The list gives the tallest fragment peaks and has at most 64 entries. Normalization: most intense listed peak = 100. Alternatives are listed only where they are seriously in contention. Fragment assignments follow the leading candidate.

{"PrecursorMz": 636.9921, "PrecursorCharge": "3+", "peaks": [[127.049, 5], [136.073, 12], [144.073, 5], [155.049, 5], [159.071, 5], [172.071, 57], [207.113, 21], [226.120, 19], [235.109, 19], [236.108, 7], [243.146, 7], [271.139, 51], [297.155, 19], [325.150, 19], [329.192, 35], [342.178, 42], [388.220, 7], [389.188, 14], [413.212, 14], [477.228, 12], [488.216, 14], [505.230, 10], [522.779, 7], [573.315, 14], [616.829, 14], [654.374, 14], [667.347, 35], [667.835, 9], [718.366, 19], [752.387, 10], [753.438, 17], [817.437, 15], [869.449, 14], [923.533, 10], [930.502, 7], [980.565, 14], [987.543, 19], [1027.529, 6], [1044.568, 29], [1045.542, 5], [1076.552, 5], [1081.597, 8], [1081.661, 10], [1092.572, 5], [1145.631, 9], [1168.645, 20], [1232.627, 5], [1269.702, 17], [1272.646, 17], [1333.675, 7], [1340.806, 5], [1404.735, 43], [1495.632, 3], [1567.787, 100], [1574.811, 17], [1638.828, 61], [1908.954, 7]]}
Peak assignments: 1567.787 y(15); 1638.828 y(16); 172.071 b(2); 271.139 b(3); 1404.735 y(14); 342.178 b(4); 329.192 y(3); 667.347 y(13)^2; 1044.568 y(10); 207.113 AY-CO internal; 1168.645 y(12)-CH4SO; 235.109 AY internal; 325.150 b(4)-NH3; 987.543 y(9); 718.366 y(6); 753.438 y(7)-CH4SO; 817.437 y(7); 980.565 y(10)-CH4SO; 488.216 b(5)-NH3; 573.315 y(11)^2; 616.829 y(12)^2; 869.449 y(17)^2; 136.073 Imm-Y; 1145.631 y(11); 1333.675 y(13); 243.146 a(3); 522.779 y(10)^2; 930.502 y(8); 1908.954 precursor; 1027.529 y(10)-NH3; 1232.627 y(12)
Ranking: {"GNVAYATSTGGIVNKM[+15.9949]PGR": "99%"}
Precursor mass error: +1.1 ppm; Share of listed intensity explained: 74%; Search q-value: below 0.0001; Observed mass: 1907.954 Da; Order taken from the database: G1-N2, N14-M16, P17-R19

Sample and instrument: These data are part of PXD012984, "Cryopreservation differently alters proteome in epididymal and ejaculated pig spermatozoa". The sample derives from Sus scrofa domesticus. Experimental condition: material: spermatozoa. The digesting enzyme was trypsin. Source instrument: TripleTOF 5600.